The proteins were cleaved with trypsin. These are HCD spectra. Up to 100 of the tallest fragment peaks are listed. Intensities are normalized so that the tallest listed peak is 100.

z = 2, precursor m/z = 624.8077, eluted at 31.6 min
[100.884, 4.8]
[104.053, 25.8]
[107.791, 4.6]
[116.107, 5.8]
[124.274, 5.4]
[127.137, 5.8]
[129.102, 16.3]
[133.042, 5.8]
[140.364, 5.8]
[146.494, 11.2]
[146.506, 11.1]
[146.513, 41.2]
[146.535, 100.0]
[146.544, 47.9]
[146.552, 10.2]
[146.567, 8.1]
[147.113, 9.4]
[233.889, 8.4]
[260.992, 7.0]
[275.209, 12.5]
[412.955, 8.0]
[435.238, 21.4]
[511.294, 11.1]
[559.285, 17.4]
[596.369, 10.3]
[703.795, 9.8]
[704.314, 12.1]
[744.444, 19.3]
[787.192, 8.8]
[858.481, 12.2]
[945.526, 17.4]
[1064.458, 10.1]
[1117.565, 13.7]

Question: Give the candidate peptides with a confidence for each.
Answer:
  MGDSGGPLVC[+57.0215]KK, 99%

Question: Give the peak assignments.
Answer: 147.113 -> y1, 275.209 -> y2, 435.238 -> y3, 744.444 -> y6, 858.481 -> y8, 945.526 -> y9, 1117.565 -> y11, 559.285 -> y11²⁺, 129.102 -> y1-H2O, 104.053 -> immonium M, 133.042 -> immonium C(cam)

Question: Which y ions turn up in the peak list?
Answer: y1, y2, y3, y6, y8, y9 and y11.

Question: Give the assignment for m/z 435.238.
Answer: m/z: 435.238 | Ion: y3 | Description: the last 3 residues (CKK), charge 1+

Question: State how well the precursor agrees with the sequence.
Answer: Since the calculated m/z is 624.8074, the error works out to +0.5 ppm.

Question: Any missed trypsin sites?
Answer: 1 found, after K11.